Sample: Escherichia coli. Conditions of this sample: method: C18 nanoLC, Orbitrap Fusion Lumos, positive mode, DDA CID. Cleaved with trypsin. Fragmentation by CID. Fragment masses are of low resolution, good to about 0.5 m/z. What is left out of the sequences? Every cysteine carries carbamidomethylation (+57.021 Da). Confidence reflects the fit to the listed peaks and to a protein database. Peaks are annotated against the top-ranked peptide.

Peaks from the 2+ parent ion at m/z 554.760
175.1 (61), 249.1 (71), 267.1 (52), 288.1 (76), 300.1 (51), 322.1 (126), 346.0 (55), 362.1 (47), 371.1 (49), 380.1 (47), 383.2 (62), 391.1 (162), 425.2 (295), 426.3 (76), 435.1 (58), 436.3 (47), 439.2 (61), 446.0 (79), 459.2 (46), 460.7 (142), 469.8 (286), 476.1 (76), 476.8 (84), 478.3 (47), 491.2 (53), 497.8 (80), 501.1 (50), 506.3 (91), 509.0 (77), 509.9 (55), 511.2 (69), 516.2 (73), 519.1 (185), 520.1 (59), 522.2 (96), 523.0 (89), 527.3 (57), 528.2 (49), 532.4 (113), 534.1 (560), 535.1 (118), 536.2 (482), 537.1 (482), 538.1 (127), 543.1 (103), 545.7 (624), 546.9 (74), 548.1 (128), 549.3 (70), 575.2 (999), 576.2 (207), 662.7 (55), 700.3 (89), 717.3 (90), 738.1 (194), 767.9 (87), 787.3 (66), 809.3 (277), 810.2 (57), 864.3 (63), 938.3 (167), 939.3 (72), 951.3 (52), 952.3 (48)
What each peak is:
y1+ +R: 175.1
y2+ +M(ox): 322.1
y4+ +GV: 478.3
y5+ +P: 575.2
y5++: 288.1
y6+ +M(diox): 738.1
y7+ +A: 809.3
y8+ +E: 938.3
y8++: 469.8
y9++ +V: 519.1
b3+ +AVE: 300.1
b4+ +A: 371.1
b5+ +M(diox): 534.1
b8+ +PGV: 787.3
y8-H2O++: 460.7
precursor-H2O++: 545.7
b5+ iso1: 535.1
y5+ iso1: 576.2
y7+ iso1: 810.2
y8+ iso1: 939.3
Best hit: AVEAM(diox)PGVM(ox)R
Probability: 90%
Calculated mass: 1107.5053 Da | Matched intensity: 50% | Backbone bonds with an ion: 8 of 9 | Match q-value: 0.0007 | Protein: Delta-aminolevulinic acid dehydratase (hemB, P0ACB2) | Residues: 46-55 | Residues whose order the peaks leave open: G7-V8